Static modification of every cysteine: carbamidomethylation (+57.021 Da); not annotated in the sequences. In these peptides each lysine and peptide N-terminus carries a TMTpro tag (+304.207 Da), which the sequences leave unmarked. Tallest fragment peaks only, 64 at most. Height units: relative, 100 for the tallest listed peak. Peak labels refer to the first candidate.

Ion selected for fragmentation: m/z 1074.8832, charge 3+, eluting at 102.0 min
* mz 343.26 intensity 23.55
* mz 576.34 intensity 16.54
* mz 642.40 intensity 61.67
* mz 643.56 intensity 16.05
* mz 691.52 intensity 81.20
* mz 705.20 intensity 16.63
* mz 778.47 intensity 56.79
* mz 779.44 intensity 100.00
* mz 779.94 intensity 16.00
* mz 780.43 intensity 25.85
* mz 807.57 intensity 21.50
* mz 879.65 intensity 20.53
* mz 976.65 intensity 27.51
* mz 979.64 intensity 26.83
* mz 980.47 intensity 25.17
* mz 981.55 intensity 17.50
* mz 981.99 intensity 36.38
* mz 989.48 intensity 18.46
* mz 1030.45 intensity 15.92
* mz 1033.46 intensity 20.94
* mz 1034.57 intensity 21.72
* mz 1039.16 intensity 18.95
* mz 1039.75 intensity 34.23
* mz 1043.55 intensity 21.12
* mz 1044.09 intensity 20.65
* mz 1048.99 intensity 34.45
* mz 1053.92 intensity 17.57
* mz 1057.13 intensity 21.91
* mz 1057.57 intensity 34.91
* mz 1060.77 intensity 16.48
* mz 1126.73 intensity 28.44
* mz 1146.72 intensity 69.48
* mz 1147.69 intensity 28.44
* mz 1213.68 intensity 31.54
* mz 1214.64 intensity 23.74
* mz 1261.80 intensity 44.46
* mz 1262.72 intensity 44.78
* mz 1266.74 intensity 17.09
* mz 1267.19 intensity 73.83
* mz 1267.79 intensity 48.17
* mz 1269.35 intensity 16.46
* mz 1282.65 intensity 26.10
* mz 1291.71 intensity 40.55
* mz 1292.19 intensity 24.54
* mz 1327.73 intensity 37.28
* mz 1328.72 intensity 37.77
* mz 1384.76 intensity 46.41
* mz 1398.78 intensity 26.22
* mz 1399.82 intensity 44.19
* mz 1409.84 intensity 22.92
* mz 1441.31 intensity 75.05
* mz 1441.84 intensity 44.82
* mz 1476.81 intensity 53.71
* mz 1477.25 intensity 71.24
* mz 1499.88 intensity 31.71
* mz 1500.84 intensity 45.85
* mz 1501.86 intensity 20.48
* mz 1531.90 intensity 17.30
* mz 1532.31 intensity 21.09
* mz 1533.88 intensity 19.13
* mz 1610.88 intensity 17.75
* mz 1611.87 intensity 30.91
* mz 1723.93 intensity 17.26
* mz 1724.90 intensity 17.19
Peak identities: y3 = 343.26, y5 = 642.40, y6 = 779.44, y8 = 979.64, y9 = 1126.73, y10 = 1213.68, y11 = 1327.73, y12 = 1398.78, y13 = 1499.88, y17(2+) = 981.99, y18(2+) = 1039.16, y23(2+) = 1266.74, b3 = 576.34, b4 = 691.52, b5 = 778.47, b7 = 976.65, b8 = 1033.46, b9 = 1146.72, b10 = 1261.80, b13 = 1610.88, b14 = 1723.93, b18(2+) = 1048.99, y5 13C = 643.56, b9 13C = 1147.69, y10 13C = 1214.64, y11 13C = 1328.72, b14 13C = 1724.90
First choice: TGLDSPTGIDFSDITANSFTVHWIAPR 99%
Elemental formula: C139[13C]7H221N35[15N]2O45; Precursor mass error: -1.2 ppm; Measured neutral mass: 3221.628 Da; Order taken from the database: T1-L3, P6-T7, F11-D13, T20-V21, W23-I24, A25-R27

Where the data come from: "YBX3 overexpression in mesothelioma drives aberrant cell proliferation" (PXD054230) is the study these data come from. In terms of species, the sample is from Homo sapiens. Sample conditions: material: cultured cells; extract: OOPS interface (RNA-bound proteins); mixed conditions: mesothelioma patient-derived cell lines 7T, 8T, 13T and healthy primary control cells. Proteolysis: trypsin. Tandem mass spectra were obtained on Orbitrap Fusion Lumos by means of CID fragmentation. Fragment tolerance: 0.5 m/z.